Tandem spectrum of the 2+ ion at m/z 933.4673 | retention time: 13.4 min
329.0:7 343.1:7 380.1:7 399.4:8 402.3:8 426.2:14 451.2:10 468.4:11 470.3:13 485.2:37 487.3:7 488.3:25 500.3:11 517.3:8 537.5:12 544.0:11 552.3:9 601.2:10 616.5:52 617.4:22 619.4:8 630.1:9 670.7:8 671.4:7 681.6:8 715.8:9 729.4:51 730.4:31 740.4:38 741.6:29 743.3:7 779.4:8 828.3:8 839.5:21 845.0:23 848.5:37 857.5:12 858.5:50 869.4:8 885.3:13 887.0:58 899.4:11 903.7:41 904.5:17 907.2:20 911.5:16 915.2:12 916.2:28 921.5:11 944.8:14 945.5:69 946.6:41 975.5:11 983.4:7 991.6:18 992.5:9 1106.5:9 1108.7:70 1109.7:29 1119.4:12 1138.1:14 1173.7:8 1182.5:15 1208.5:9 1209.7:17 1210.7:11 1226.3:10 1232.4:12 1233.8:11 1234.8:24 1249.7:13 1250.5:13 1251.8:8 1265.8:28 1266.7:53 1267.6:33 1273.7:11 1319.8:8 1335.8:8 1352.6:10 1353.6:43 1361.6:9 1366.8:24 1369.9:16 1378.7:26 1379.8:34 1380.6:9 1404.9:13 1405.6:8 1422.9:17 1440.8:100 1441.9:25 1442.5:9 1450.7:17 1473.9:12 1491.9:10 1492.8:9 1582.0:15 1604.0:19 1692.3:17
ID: GLPSASSGTYSQ[Deamidated]LQLQ[Deamidated]AR (medium) / GLPSASSGTYSQ[Deamidated]LQ[Deamidated]LQAR (very low)
The fragments leave the site open.
Source protein: Caprin family member 2 (Caprin2, A0ABK0M449) | Protein's organism: Rattus norvegicus | Measured neutral mass: 1864.920 Da
Peak labels for the first candidate:
488.3: y4
616.5: y5 +Q
729.4: y6 +L
858.5: y7 +Q[Deamidated]
945.5: y8 +S
1108.7: y9 +Y
1209.7: y10 +T
1266.7: y11 +G
1353.6: y12 +S
1440.8: y13 +S
848.5: y16++ +PSA
426.2: b5
921.5: b10
1378.7: b14
1491.9: b15 +L
470.3: y4-H2O
1249.7: y11-NH3
1335.8: y12-H2O
740.4: b9-H2O
1361.6: b14-NH3
1473.9: b15-H2O
617.4: y5 M+1
730.4: y6 M+1
946.6: y8 M+1
1109.7: y9 M+1
1210.7: y10 M+1
1267.6: y11 M+1
1441.9: y13 M+1
1492.8: b15 M+1

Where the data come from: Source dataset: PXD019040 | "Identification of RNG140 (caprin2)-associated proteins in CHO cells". Sample origin: Rattus norvegicus. The study looks for proteins that associate with the RNA-binding protein RNG140 (caprin2), which is involved in translational regulation. CHO cells stably expressing GFP or RNG140-GFP were immunoprecipitated with anti-GFP, and the co-precipitated proteins were identified by mass spectrometry. The proteins were cleaved with trypsin. MS instrument: LTQ Orbitrap Elite. Low-resolution MS/MS; allow 0.5 m/z on fragment masses.